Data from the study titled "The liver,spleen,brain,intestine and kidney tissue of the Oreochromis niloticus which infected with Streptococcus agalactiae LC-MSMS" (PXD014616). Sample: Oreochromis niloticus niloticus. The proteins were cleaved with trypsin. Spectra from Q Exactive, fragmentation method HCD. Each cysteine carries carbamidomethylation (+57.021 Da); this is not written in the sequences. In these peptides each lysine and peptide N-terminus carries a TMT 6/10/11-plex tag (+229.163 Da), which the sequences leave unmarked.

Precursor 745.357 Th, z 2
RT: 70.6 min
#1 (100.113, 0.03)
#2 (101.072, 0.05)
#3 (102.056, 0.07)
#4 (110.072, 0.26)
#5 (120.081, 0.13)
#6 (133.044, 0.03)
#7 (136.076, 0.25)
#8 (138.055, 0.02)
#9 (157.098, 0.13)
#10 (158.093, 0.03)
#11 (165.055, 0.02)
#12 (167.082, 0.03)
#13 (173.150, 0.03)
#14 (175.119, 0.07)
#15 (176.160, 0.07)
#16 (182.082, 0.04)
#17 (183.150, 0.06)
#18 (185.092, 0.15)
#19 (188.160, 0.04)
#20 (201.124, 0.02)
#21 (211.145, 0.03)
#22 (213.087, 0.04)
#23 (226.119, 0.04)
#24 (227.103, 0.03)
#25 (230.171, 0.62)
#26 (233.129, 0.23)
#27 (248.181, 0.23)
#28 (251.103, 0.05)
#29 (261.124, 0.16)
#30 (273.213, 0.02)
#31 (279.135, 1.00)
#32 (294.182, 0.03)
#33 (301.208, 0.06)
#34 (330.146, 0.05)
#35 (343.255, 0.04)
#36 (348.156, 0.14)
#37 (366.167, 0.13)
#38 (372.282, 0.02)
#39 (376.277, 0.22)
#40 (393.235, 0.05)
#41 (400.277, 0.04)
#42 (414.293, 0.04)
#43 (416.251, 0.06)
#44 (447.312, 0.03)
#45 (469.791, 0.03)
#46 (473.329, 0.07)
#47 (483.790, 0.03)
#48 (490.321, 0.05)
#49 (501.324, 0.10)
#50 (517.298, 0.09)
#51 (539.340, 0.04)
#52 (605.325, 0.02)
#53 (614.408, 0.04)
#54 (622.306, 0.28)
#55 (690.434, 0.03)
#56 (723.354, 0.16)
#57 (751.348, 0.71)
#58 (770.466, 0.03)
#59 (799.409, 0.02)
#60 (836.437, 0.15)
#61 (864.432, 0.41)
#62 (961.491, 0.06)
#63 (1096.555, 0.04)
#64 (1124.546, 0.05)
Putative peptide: YGGDEIPYSPY
Match confidence: 0.99
Modifications: only the fixed ones
Formula: C67[13C]4H97N12[15N]O22
Matched intensity: 65%
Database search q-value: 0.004
Order not shown by the fragments: G2-D4
Labelled peaks: E immonium = 102.06, Y immonium = 136.08, int SP-CO = 157.10, int SP-H2O = 167.08, y1 = 182.08, int IP-CO = 183.15, int SP = 185.09, int IP = 211.15, cleaved tag = 230.17, int YS = 251.10, y2-H2O = 261.12, y2 = 279.14, y3-H2O = 348.16, y3 = 366.17, b1 = 393.24, b4 = 622.31, a5 = 723.35, b5 = 751.35, a6 = 836.44, b6 = 864.43, b7 = 961.49, a8 = 1096.56, b8 = 1124.55